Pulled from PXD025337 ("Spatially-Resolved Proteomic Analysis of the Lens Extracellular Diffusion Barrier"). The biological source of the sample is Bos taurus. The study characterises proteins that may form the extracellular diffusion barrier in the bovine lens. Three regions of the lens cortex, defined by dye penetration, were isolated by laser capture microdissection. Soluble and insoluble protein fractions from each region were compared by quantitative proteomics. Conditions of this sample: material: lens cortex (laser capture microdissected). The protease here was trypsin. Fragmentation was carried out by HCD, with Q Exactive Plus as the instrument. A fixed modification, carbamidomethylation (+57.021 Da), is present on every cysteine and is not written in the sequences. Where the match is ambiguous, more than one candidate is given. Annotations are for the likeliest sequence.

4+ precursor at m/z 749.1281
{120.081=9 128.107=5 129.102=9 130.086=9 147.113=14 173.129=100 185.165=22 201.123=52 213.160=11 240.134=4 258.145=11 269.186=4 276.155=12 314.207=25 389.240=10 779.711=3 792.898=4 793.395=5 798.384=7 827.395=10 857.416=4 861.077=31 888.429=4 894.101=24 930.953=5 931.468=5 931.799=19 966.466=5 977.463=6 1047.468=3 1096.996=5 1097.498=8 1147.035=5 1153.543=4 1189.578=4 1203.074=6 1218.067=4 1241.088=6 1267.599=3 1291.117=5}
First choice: unassigned
Neutral mass: 2992.483 Da